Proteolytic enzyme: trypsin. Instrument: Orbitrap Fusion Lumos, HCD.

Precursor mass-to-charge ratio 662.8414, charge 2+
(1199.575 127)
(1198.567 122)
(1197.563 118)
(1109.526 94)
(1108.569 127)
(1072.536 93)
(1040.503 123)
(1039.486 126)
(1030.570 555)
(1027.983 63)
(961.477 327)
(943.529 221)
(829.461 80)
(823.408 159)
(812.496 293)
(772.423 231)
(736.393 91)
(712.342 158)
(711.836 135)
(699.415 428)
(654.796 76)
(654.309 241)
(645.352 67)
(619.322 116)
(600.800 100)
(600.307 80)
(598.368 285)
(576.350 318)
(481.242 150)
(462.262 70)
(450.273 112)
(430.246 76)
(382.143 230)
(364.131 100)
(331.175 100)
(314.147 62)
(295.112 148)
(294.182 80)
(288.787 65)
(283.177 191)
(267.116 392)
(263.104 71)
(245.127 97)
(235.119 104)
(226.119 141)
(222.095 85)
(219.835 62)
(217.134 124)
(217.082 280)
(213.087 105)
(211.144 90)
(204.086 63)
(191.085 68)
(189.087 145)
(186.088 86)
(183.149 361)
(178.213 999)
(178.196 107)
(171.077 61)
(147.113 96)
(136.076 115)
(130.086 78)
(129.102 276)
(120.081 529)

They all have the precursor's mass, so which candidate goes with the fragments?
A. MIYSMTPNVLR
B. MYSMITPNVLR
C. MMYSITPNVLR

Option B: MYSMITPNVLR. Series b and y, matched ions: 3 for A, 7 for B and 4 for C.

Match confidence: almost certain
Interpreted peaks: immonium Y (136.08), a2 (267.12), b2 (295.11), b3-H2O (364.13), b3 (382.14), y5 (598.37), y6 (699.42), y7 (812.50), y8 (943.53), y9 (1030.57)